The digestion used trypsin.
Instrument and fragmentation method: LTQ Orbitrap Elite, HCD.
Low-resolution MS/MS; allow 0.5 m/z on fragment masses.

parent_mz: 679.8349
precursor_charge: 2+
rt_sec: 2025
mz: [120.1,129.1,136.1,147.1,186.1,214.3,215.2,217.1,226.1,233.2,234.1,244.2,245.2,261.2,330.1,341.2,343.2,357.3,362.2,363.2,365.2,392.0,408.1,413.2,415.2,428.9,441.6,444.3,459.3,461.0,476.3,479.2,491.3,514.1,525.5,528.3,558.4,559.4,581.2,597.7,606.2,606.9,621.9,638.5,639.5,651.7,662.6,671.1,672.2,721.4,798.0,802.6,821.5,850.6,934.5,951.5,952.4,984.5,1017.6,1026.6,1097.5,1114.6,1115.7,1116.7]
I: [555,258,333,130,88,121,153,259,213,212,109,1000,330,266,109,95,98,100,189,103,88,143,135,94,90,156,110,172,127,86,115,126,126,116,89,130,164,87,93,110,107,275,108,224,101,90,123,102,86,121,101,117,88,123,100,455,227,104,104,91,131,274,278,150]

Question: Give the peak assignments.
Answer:
147.1 y1
244.2 y2
357.3 y3
444.3 y4
558.4 y5
721.4 y6
850.6 y7
951.5 y8
476.3 y8(2+)
1114.6 y9
408.1 b3
638.5 b5
1115.7 b9
129.1 y1-18
934.5 y8-17
491.3 b4-18
984.5 b8-18
217.1 a2
1097.5 b9-18 or y9-17
671.1 precursor-18(2+)
136.1 Y immonium
639.5 b5 isotope
952.4 y8 isotope
1116.7 b9 isotope

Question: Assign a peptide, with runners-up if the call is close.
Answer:
* FPYTEYNSLPK (0.99)

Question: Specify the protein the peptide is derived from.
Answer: Sulfatase (Ccel_0371, B8I5T9, Ruminiclostridium cellulolyticum), residues 354 to 364.

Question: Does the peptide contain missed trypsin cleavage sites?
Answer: No missed sites.

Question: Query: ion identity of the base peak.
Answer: Peak at m/z 244.2, assigned y2: the last 2 residues (PK), charge 1+.

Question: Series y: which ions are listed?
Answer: y1, y2, y3, y4, y5, y6, y7, y8 and y9.